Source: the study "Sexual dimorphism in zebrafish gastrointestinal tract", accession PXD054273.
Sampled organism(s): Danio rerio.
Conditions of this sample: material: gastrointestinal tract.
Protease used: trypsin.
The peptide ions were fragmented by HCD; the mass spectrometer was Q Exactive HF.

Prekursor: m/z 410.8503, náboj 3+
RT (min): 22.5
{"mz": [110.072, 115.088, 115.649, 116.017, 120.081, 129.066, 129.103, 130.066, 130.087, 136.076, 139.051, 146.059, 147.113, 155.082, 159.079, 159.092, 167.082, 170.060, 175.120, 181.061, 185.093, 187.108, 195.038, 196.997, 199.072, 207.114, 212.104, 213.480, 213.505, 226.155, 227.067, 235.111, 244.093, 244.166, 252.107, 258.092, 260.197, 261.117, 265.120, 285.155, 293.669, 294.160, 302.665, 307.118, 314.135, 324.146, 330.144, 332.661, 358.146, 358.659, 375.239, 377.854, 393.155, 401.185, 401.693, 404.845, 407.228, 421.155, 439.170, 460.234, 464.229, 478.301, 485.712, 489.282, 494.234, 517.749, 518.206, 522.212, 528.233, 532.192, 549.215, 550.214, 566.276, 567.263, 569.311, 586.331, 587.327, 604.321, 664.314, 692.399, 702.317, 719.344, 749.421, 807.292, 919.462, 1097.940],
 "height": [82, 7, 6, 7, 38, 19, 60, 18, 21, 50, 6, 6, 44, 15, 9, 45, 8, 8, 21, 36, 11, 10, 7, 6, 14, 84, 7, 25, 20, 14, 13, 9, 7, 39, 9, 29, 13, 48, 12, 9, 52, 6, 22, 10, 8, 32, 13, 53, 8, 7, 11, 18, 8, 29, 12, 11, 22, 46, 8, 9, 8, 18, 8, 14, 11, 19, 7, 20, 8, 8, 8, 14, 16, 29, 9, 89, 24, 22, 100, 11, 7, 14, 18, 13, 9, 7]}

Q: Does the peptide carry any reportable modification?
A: Yes, namely carbamidomethylation on C6.

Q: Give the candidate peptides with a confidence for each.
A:
- QDWHPC[+57.0215]YPK 0.99

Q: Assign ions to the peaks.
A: 110.072 = immonium H; 129.103 = y1-H2O+; 130.087 = y1-NH3+; 136.076 = immonium Y; 147.113 = y1+; 159.092 = immonium W; 226.155 = y2-H2O+; 227.067 = b2-NH3+; 244.093 = b2+; 244.166 = y2+; 324.146 = y5-NH3++; 332.661 = y5++; 404.845 = prec-H2O+++; 407.228 = y3+; 421.155 = int PC[+57.0215]Y; 439.170 = int DWH; 485.712 = y7-NH3++; 494.234 = y7++; 518.206 = int PC[+57.0215]YP; 567.263 = y4+; 664.314 = y5+; 807.292 = b6-NH3+

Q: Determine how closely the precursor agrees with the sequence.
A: m/z (calc) = 410.8502; error = +0.2 ppm.

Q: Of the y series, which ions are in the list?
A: y1, y2, y3, y4, y5 and y7.

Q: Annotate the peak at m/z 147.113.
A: What appears at m/z 147.113 is y1+, namely the last residue (K), charge 1+.

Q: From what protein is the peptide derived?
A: Phospholipid scramblase (plscr3b, Q6NY24), residues 202 to 210.